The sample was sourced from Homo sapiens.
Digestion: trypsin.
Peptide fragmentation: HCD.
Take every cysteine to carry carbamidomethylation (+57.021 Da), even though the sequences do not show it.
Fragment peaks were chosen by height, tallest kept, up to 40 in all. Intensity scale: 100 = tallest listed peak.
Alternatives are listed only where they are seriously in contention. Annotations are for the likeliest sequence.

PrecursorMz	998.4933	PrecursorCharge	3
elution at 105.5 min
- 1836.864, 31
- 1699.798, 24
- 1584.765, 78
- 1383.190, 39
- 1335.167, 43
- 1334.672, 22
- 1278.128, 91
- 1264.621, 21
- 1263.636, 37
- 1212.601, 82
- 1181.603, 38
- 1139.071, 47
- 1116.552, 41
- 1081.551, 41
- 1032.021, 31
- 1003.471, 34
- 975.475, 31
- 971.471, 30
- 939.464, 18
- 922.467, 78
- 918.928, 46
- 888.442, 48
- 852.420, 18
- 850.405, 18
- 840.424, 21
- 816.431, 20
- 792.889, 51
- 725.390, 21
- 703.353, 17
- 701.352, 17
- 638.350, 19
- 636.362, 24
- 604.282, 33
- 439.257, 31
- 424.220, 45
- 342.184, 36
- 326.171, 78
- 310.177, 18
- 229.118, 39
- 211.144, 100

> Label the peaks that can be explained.
ion	m/z
y2 +YK	310.18
y3 +N	424.22
y5 +TI	638.35
y6 +S	725.39
y7 +Y	888.44
y8 +N[+0.9840]	1003.47
y9 +L	1116.55
y10 +F	1263.64
y13 +PSH	1584.77
y13^2	792.89
y14 +D	1699.80
y14^2	850.41
y15 +H	1836.86
y15^2	918.93
y16^2 +I	975.48
y17^2 +L	1032.02
y18^2 +V	1081.55
y19^2 +D	1139.07
y20^2 +F	1212.60
y21^2 +M	1278.13
y22^2 +I	1334.67
y23^2 +P	1383.19
y23^3	922.47
b2 +DL	229.12
b3 +P	326.17
b4 +I	439.26
b16^2	939.46
internal LP	211.14
internal PIM	342.18
internal PIMFD	604.28
internal PIMFDV	703.35
y22^2 iso1	1335.17

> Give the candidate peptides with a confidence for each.
DLPIMFDVLIHDPSHFLN[+0.9840]YSTINYK
Confidence: 0.99